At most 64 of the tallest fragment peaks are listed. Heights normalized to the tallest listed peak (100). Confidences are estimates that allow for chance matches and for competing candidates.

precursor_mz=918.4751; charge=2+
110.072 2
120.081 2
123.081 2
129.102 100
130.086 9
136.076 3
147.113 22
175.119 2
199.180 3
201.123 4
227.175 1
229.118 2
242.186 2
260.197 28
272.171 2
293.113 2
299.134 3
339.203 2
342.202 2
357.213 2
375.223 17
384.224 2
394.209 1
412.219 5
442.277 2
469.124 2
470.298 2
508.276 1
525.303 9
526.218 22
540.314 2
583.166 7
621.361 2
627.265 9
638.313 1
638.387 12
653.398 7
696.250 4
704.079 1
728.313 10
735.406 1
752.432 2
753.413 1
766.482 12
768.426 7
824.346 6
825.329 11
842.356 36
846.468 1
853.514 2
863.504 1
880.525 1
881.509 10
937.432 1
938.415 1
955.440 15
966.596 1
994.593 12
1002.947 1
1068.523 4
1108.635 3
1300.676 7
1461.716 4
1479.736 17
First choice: DLKPSNLLLNTTC[+47.9847]DLK
Chance of being right: 0.45
Could also be: DLKPSNLLINTTC[+47.9847]DLK - 0.45
Annotation (first sequence): 147.113 (y1), 260.197 (y2), 375.223 (y3), 526.218 (y4), 627.265 (y5), 728.313 (y6), 842.356 (y7), 955.440 (y8), 1068.523 (y9), 1479.736 (y13), 229.118 (b2), 357.213 (b3), 768.426 (b7), 881.509 (b8), 994.593 (b9), 1108.635 (b10), 1461.716 (b13), 129.102 (y1-H2O), 130.086 (y1-NH3), 242.186 (y2-H2O), 824.346 (y7-H2O), 825.329 (y7-NH3), 937.432 (y8-H2O), 938.415 (y8-NH3), 339.203 (b3-H2O), 638.313 (b6-NH3), 863.504 (b8-H2O), 201.123 (a2), 853.514 (a8), 966.596 (a9), 199.180 (internal-LL-CO), 227.175 (internal-LL), 299.134 (internal-PSN), 412.219 (internal-PSNL), 469.124 (internal-TTC[+47.9847]D), 525.303 (internal-PSNLL), 638.387 (internal-PSNLLL)

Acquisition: The specimen is from Homo sapiens. The sample: strain: HEK293; material: cell lysate pull-down (bound fraction); extract: nanotrap immunoprecipitation. Digested with trypsin. The mass spectrometer was Q Exactive HF. These are deconvoluted peaks, so an ion of higher charge, the precursor included, can appear at its 1+ m/z.